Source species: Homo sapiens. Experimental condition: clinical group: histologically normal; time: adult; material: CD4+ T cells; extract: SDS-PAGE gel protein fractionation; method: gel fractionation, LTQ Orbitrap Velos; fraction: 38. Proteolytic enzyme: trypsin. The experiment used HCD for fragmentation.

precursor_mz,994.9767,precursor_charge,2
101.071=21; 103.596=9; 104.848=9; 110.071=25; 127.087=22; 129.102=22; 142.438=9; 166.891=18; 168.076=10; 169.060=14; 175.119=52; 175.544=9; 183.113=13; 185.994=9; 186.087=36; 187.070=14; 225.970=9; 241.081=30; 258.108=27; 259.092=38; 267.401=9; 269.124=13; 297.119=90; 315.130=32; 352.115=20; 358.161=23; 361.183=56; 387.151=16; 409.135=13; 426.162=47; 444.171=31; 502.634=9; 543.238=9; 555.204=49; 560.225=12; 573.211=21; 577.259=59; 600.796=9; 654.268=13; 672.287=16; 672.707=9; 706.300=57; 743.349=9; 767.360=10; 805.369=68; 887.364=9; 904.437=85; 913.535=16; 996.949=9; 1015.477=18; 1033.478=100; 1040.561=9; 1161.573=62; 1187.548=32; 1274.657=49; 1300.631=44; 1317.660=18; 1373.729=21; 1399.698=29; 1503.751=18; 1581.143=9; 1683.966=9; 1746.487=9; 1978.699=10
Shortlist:
1) EGQEEVLK(carb)EVVESEGER | 99%
Modifications: carbamylation on K8 | Formula: C81H133N23O35 | Calculated monoisotopic mass: 1987.9334 Da | Organism: Homo sapiens | Precursor neutral mass: 1987.939 Da | Residues the ladder does not order: E1-G2, L7-K8, S13-E14, G15-E16
Interpreted peaks:
| m/z | ion |
|---|---|
| 1033.478 | y9 |
| 297.119 | b3-H2O |
| 904.437 | y8 |
| 805.369 | y7 |
| 577.259 | y5 |
| 706.300 | y6 |
| 361.183 | y3 |
| 175.119 | y1 |
| 555.204 | b5-H2O |
| 426.162 | b4-H2O |
| 1300.631 | y11-NH3 |
| 259.092 | int(EE) |
| 186.087 | int(GQ) |
| 315.130 | b3 |
| 1187.548 | y10-NH3 |
| 444.171 | b4 |
| 241.081 | int(EE-H2O) |
| 1399.698 | y12-NH3 |
| 258.108 | int(QE) |
| 358.161 | int(EEV) |
| 101.071 | Q immonium |
| 573.211 | b5 |
| 1015.477 | y9-H2O |
| 1317.660 | y11 |
| 672.287 | b6 |
| 387.151 | int(QEE) |
| 187.070 | b2 |
| 169.060 | b2-H2O |
| 654.268 | b6-H2O |
| 560.225 | y5-NH3 |
| 767.360 | b7-H2O |